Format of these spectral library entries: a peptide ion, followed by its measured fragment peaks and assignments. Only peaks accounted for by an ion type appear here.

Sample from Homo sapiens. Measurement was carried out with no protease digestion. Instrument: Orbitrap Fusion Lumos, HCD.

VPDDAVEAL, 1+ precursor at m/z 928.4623
169.1337 ... 83 "a2"
197.1286 ... 56 "b2"
286.1396 ... 84 "internal DAV"
300.1551 ... 60 "internal AVE"
302.0982 ... 74 "internal DDA"
312.1546 ... 50 "b3"
328.1140 ... 586 "internal PDD"
399.1511 ... 887 "internal PDDA"
401.1668 ... 54 "internal DDAV"
409.1714 ... 41 "b4-H2O"
427.1824 ... 217 "b4"
470.2248 ... 714 "a5"
480.2096 ... 115 "b5-H2O"
498.2197 ... 999 "b5"
569.2936 ... 391 "a6"
579.2788 ... 33 "b6-H2O"
597.2887 ... 225 "b6"
627.2625 ... 274 "internal PDDAVE"
708.3206 ... 31 "b7-H2O"
726.3304 ... 163 "b7"
769.3739 ... 37 "a8"
797.3669 ... 58 "b8"
829.3932 ... 44 "y8"
Estimated probability: 99%

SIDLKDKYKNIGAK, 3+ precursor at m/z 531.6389
129.1024 ... 196 "y1-H2O"
130.0865 ... 32 "y1-NH3"
136.0759 ... 28 "Y immonium"
147.1130 ... 49 "y1"
173.1286 ... 679 "a2"
200.1394 ... 24 "y2-H2O"
201.1235 ... 147 "b2"
218.1504 ... 25 "y2"
275.1717 ... 45 "y3"
298.1398 ... 32 "b3-H2O"
316.1505 ... 95 "b3"
388.2562 ... 22 "y4"
397.2328 ... 20 "y7++"
461.2798 ... 67 "y8++"
464.9334 ... 96 "y12+++"
472.2401 ... 28 "internal DLKD"
502.2996 ... 57 "y5"
502.6279 ... 61 "y13+++"
518.7938 ... 37 "y9++"
525.6365 ... 54 "p-H2O+++"
582.8412 ... 146 "y10++"
630.3950 ... 57 "y6"
639.3835 ... 213 "y11++"
672.3569 ... 36 "b6"
687.8920 ... 87 "y12-H2O++"
688.3898 ... 97 "b12++"
696.8967 ... 999 "y12++"
723.9013 ... 55 "b13++"
753.4418 ... 24 "y13++"
753.9410 ... 28 "y13++ isotope"
793.4573 ... 70 "y7"
921.5514 ... 50 "y8"
1036.5785 ... 93 "y9"
Estimated probability: 99%

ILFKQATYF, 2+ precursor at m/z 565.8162
120.0809 ... 458 "F immonium"
136.0758 ... 999 "Y immonium"
166.0863 ... 639 "y1"
199.1806 ... 838 "a2"
200.1032 ... 41 "internal QA"
227.1755 ... 396 "b2"
237.1233 ... 95 "internal TY-CO"
265.1184 ... 96 "internal TY"
276.1708 ... 116 "internal FK"
283.1410 ... 46 "internal QAT-H2O"
301.1507 ... 49 "internal QAT"
329.1496 ... 331 "y2"
392.7396 ... 48 "b7-H2O++"
404.2293 ... 88 "internal FKQ"
429.2456 ... 91 "internal KQAT"
464.2139 ... 40 "internal QATY"
475.2664 ... 88 "internal FKQA"
517.3134 ... 30 "internal LFKQ"
611.2772 ... 33 "y5-H2O"
612.3885 ... 35 "b5-H2O"
629.2944 ... 43 "y5"
630.3979 ... 71 "b5"
701.4351 ... 110 "b6"
739.3782 ... 249 "y6-H2O"
757.3887 ... 190 "y6"
784.4724 ... 272 "b7-H2O"
802.4833 ... 350 "b7"
886.4460 ... 64 "y7-H2O"
904.4567 ... 631 "y7"
947.5356 ... 73 "b8-H2O"
965.5462 ... 117 "b8"
1017.5416 ... 155 "y8"
Estimated probability: 99%

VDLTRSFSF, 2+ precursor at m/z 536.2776
120.0809 ... 268 "F immonium"
166.0863 ... 380 "y1"
187.1078 ... 246 "a2"
187.1440 ... 19 "internal LT-CO"
201.1229 ... 19 "internal DL-CO"
215.1027 ... 303 "b2"
215.1391 ... 16 "internal LT"
229.1186 ... 15 "internal DL"
235.1077 ... 59 "y2-H2O"
253.1182 ... 256 "y2"
328.1871 ... 19 "b3"
585.3354 ... 54 "b5"
643.3198 ... 126 "y5"
644.3759 ... 16 "a6"
654.3551 ... 17 "b6-H2O"
672.3680 ... 86 "b6"
726.3556 ... 36 "y6-H2O"
744.3679 ... 510 "y6"
791.4418 ... 158 "a7"
801.4237 ... 29 "b7-H2O"
819.4364 ... 248 "b7"
839.4398 ... 59 "y7-H2O"
857.4520 ... 977 "y7"
878.4731 ... 88 "a8"
888.4576 ... 111 "b8-H2O"
906.4688 ... 268 "b8"
954.4681 ... 88 "y8-H2O"
972.4789 ... 999 "y8"
Estimated probability: 99%

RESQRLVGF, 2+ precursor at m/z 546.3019
120.0809 ... 65 "F immonium"
166.0863 ... 124 "y1"
223.1079 ... 189 "y2"
286.1516 ... 51 "b2"
320.6620 ... 85 "b5-NH3++"
322.1763 ... 28 "y3"
329.1752 ... 146 "b5++"
377.2036 ... 57 "b6-NH3++"
385.7165 ... 48 "b6++"
463.7618 ... 77 "b8++"
537.2993 ... 104 "p-H2O++"
537.7889 ... 999 "p-NH3++"
640.3171 ... 168 "b5-NH3"
702.3969 ... 31 "y6-NH3"
753.4008 ... 218 "b6-NH3"
806.4536 ... 143 "y7"
852.4700 ... 181 "b7-NH3"
909.4880 ... 88 "b8-NH3"
917.4869 ... 49 "y8-H2O"
935.4944 ... 155 "y8"
Estimated probability: 99%